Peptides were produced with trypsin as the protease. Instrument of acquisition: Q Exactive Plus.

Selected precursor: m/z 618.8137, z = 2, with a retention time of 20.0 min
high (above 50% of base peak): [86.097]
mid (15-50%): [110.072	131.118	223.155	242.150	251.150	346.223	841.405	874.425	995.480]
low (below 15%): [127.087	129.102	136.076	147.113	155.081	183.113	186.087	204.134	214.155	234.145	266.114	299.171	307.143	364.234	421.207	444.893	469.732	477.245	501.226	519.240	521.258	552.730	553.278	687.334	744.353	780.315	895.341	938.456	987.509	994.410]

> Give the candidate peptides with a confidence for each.
IQGPPGPAGEEGK
Match confidence: secure

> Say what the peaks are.
imm(L/I) = 86.097; b(2) = 242.150; y(9) = 841.405; y(11) = 995.480; y(10)++ = 469.732; int GP-CO = 127.087; int GP = 155.081; y(1)-H2O = 129.102; y(10) = 938.456; y(8) = 744.353; y(7) = 687.334; y(1) = 147.113; y(5)-H2O = 501.226; y(2) = 204.134; int QG = 186.087; y(9)++ = 421.207; b(3) = 299.171; a(2) = 214.155; y(5) = 519.240; int PPGPAG = 477.245

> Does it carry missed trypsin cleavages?
No, none.

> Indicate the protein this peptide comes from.
Collagen alpha-1(I) chain (COL1A1, Q9XSJ7), residues 452 to 464 (other genes whose proteins hold it: 2).

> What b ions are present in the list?
b2 and b3.